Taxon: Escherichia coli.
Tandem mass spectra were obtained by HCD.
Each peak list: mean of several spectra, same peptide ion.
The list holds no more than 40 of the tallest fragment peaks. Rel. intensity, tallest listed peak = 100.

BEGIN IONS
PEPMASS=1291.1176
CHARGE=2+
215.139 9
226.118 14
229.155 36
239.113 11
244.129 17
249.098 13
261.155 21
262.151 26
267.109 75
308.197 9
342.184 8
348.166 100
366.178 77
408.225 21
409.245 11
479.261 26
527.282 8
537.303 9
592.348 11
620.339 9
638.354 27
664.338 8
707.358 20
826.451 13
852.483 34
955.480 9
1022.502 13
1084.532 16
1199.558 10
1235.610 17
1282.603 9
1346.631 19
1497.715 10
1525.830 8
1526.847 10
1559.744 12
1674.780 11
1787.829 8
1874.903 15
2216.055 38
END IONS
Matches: {"HEVPMLSLDNVFDEESFLAFNK": "99%"}
Modifications: none; Intensity explained: 73%; Bonds covered: 15 of 21; From protein: DNA ligase (ligA, P15042); Location: 75-96; Order not shown by the fragments: H1-E2, P4-L6, N10-V11, S16-F17, N21-K22
Marked peaks:
* 261.155 = y2
* 408.225 = y3
* 479.261 = y4
* 592.348 = y5
* 826.451 = y7
* 955.480 = y8
* 1084.532 = y9
* 1199.558 = y10
* 1346.631 = y11
* 1559.744 = y13
* 1674.780 = y14
* 1787.829 = y15
* 1874.903 = y16
* 2216.055 = y19
* 267.109 = b2
* 366.178 = b3
* 707.358 = b6
* 1022.502 = b9
* 1235.610 = b11
* 1497.715 = b13
* 244.129 = y2-NH3
* 249.098 = b2-H2O
* 348.166 = b3-H2O
* 239.113 = a2
* 1282.603 = precursor-NH3++
* 342.184 = PML internal